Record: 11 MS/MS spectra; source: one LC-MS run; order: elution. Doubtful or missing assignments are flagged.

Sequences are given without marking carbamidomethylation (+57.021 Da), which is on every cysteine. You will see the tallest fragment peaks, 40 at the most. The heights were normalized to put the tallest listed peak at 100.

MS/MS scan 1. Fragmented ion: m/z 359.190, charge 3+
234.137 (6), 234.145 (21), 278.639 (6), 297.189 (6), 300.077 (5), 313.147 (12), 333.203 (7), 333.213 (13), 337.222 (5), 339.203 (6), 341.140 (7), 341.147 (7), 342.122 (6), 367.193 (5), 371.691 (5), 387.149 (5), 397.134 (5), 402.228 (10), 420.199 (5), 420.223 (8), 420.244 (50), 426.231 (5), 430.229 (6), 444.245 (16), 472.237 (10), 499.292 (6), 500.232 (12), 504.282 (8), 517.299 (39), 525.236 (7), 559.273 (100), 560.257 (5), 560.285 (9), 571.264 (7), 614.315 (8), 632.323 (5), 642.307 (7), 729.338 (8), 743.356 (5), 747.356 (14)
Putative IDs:
1. SLKDDPSVSK, 0.99
Explained intensity: 63%
Species: Staphylococcus aureus
Order taken from the database: S1-K3, S9-K10
Peak labels: {"y2": 234.145, "y3": 333.213, "y4": 420.244, "b4-H2O": 426.231, "b4": 444.245, "LKDD internal": 472.237, "y5-H2O": 499.292, "y5": 517.299, "b5": 559.273, "y6-H2O": 614.315, "y6": 632.323, "y7-H2O": 729.338, "b7": 743.356, "y7": 747.356}

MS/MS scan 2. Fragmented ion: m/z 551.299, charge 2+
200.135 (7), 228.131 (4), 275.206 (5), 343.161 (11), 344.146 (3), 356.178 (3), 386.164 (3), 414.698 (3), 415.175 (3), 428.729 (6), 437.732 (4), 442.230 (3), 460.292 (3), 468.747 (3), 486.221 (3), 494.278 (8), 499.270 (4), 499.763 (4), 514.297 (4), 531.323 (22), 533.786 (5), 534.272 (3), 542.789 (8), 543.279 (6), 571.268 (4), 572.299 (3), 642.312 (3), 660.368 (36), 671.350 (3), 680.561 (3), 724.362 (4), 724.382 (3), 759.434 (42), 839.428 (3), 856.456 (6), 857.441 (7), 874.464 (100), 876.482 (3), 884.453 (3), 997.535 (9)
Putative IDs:
1. NIDVEAANKK, 0.99
Explained intensity: 80%
Species: Candidatus Lokiarchaeum
Order taken from the database: A7-N8
Peak labels: {"b2": 228.131, "y2": 275.206, "b3": 343.161, "DVE internal": 344.146, "EAAN internal": 386.164, "y8-H2O++": 428.729, "y8++": 437.732, "b4": 442.230, "y4": 460.292, "y9++": 494.278, "y5-NH3": 514.297, "y5": 531.323, "prec-NH3++": 542.789, "a5": 543.279, "b5": 571.268, "b6": 642.312, "y6": 660.368, "y7": 759.434, "y8-H2O": 856.456, "y8-NH3": 857.441, "y8": 874.464}

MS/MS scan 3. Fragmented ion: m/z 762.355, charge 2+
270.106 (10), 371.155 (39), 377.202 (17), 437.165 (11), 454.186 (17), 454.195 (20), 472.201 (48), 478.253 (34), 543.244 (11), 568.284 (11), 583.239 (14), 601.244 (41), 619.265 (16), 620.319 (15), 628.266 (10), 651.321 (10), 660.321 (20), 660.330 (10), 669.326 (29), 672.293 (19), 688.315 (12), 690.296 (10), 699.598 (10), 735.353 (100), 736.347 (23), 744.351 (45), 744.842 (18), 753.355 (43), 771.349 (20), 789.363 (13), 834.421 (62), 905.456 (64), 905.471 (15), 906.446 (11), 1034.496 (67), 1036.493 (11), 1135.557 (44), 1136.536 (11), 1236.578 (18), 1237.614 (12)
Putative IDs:
1. GETTTEAVDAATTEK, 0.75
2. another sequence or form, 0.25
Peak labels: {"b3-H2O": 270.106, "b4-H2O": 371.155, "y3": 377.202, "b5-H2O": 472.201, "y4": 478.253, "y11++": 568.284, "b6-H2O": 601.244, "b6": 619.265, "y6": 620.319, "y13-H2O++": 660.321, "y13++": 669.326, "b7-H2O": 672.293, "b7": 690.296, "y7": 735.353, "prec-H2O++": 753.355, "b8-H2O": 771.349, "b8": 789.363, "y8": 834.421, "y9": 905.456, "y10": 1034.496, "y11": 1135.557, "y12": 1236.578}

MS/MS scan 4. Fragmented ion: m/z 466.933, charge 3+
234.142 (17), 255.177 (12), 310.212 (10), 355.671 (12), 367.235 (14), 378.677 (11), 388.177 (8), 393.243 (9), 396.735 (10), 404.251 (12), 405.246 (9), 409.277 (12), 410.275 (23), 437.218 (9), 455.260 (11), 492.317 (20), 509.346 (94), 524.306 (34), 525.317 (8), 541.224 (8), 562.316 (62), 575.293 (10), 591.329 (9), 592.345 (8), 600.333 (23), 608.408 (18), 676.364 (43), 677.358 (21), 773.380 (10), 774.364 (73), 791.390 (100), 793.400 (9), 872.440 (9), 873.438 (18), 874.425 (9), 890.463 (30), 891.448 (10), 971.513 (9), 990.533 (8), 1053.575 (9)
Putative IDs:
1. AKPLVVDNGTGISK, 0.99
Explained intensity: 77%
Species: Candidatus Lokiarchaeum
Order taken from the database: A1-K2, P3-L4, G9-T10, G11-I12, S13-K14
Peak labels: {"y2": 234.142, "b5++": 255.177, "PLV internal": 310.212, "b4-NH3": 393.243, "y4": 404.251, "b4": 410.275, "y9-NH3++": 437.218, "b5-NH3": 492.317, "b5": 509.346, "PLVVD internal": 524.306, "y6": 562.316, "y12-H2O++": 591.329, "y12++": 600.333, "b6": 608.408, "y7": 676.364, "y8-H2O": 773.380, "y8-NH3": 774.364, "y8": 791.390, "y9-H2O": 872.440, "y9-NH3": 873.438, "y9": 890.463, "y10-H2O": 971.513}

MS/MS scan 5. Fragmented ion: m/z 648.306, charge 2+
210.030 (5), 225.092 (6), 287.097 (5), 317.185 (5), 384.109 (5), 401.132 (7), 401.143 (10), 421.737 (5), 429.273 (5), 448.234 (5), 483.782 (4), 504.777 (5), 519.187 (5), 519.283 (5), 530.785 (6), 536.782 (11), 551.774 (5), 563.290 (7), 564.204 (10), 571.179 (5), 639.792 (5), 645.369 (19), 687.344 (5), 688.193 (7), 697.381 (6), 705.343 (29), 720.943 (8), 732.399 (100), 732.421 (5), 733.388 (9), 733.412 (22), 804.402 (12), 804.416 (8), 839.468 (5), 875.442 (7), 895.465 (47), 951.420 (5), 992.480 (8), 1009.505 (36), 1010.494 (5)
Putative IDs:
1. [+43.0058]-DQNYSSQLAAR, 0.35
2. another sequence or form, 0.65
Peak labels: {"b2": 287.097, "b3-NH3": 384.109, "b3": 401.143, "y8++": 448.234, "b4": 564.204, "prec-NH3++": 639.792, "y6": 645.369, "y7": 732.399, "y8": 895.465, "y9-NH3": 992.480, "y9": 1009.505}

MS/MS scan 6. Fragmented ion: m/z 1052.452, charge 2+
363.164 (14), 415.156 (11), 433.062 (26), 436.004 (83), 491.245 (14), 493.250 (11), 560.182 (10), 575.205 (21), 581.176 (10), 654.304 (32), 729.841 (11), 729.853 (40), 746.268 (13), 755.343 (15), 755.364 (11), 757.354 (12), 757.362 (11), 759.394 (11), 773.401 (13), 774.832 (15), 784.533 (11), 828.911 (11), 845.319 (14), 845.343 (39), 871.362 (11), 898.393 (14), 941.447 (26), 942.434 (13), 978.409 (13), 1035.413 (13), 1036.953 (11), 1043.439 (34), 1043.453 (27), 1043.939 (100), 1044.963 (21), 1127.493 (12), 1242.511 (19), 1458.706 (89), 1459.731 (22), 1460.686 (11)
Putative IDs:
1. QYANDNGVDGEWTYGDATK, 0.40
2. another sequence or form, 0.60
Peak labels: {"b3": 363.164, "ANDN internal": 415.156, "y5": 491.245, "b5-NH3": 575.205, "y6": 654.304, "b7-NH3": 746.268, "y7": 755.364, "b8-NH3": 845.343, "y16++": 871.362, "y8": 941.447, "prec-H2O++": 1043.439, "prec-NH3++": 1043.939, "y10": 1127.493, "y11": 1242.511}

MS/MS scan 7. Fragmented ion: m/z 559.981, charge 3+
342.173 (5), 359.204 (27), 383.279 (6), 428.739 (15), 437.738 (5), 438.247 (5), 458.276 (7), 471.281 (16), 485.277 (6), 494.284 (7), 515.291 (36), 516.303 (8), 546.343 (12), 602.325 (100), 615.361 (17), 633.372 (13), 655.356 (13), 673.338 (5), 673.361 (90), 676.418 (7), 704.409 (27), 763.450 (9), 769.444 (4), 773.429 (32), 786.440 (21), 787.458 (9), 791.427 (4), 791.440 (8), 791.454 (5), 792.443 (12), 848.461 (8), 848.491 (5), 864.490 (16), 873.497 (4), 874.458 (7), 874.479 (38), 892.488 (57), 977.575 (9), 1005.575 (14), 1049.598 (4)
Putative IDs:
1. GLIYRTSTLASGVPSR, 0.75
2. another sequence or form, 0.25
Peak labels: {"y3-NH3": 342.173, "y3": 359.204, "b8-H2O++": 437.738, "y4": 458.276, "b9-H2O++": 494.284, "y5": 515.291, "LIYR internal": 546.343, "y6": 602.325, "y7-H2O": 655.356, "y7": 673.361, "a6": 676.418, "b6": 704.409, "a7": 763.450, "b7-H2O": 773.429, "y8": 786.440, "b7": 791.440, "a8": 864.490, "b8-H2O": 874.479, "b8": 892.488, "a9": 977.575, "b9": 1005.575}

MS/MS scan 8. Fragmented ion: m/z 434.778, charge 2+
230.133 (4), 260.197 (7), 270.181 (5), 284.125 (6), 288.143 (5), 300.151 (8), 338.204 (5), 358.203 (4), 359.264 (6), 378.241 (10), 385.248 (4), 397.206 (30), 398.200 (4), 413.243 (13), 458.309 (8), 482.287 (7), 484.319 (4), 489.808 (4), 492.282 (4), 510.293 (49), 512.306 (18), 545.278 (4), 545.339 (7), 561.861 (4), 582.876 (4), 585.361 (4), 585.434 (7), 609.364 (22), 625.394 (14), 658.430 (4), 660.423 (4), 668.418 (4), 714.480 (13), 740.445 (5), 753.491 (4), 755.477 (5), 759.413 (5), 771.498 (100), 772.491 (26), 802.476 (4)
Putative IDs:
1. PGELLVLK, 0.99
Explained intensity: 56%
Species: Candidatus Lokiarchaeum
Order taken from the database: L7-K8
Peak labels: {"y2": 260.197, "b3": 284.125, "y3": 359.264, "b4": 397.206, "b5-H2O": 492.282, "b5": 510.293, "y5": 585.434, "b6": 609.364, "y6": 714.480, "y7-H2O": 753.491, "y7": 771.498}

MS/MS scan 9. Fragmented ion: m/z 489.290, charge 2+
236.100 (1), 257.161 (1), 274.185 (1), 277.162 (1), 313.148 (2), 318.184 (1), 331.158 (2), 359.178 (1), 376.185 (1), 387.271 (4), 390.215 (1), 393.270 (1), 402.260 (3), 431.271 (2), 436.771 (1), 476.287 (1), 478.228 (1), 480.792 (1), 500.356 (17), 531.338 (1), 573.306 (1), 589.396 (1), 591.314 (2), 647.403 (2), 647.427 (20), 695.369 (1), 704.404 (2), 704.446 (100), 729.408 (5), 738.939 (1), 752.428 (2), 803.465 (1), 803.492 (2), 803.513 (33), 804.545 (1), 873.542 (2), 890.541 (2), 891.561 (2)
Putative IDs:
1. KSFIDLVR, 0.40
2. KSIDFIVR, 0.30
3. another sequence or form, 0.30
Another sequence also explains some of the peaks.
Peak labels under the best match: {"y2-NH3": 257.161, "y2": 274.185, "y3": 387.271, "b4": 476.287, "b5-H2O": 573.306, "b5": 591.314, "b6": 704.404, "b7": 803.465}

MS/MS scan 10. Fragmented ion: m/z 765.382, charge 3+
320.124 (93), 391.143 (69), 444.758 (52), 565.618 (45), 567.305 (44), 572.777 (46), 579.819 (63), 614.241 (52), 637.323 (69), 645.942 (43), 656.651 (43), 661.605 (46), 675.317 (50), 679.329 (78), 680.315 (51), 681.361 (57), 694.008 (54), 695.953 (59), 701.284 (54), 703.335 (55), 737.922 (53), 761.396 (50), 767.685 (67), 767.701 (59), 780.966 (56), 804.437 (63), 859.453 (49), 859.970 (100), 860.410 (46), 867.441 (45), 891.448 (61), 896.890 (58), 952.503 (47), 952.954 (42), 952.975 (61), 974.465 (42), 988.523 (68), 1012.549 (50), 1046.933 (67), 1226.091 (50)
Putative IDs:
1. N[+0.9840]GFAGEDQPRSVFPTLIGYPK, 0.65
2. another sequence or form, 0.35
Peak labels: {"b3": 320.124, "y8++": 444.758, "y13++": 737.922, "y15++": 859.453, "y17++": 952.503}

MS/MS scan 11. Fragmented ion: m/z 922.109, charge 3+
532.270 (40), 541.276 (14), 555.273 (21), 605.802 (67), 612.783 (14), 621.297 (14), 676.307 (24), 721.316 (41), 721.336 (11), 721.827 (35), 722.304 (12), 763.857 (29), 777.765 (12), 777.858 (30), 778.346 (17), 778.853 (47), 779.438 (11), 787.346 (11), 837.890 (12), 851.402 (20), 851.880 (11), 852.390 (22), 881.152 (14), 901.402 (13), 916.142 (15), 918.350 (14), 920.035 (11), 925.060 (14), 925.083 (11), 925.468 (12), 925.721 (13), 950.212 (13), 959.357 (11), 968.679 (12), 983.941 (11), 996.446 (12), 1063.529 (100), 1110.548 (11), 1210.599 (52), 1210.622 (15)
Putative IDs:
1. DTIQHAQMAIDCGIFPLYEIEN[+0.9840]GK, 0.40
2. another sequence or form, 0.60
Peak labels: {"y9++": 532.270, "b10++": 555.273, "y10++": 605.802, "b11++": 612.783, "b13++": 721.316, "b14++": 777.858, "b15++": 851.402, "b9": 996.446, "y9": 1063.529, "y10": 1210.599}

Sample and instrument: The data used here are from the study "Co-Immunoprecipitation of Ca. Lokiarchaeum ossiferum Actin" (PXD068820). Sample: Candidatus Lokiarchaeum ossiferum. Sample details: material: formaldehyde-crosslinked cell lysate; treatment: anti-Lokiactin antibody pull-down; extract: immunoprecipitation, on-bead digest. Proteins were proteolysed with trypsin. The experiment used timsTOF HT as its mass spectrometer.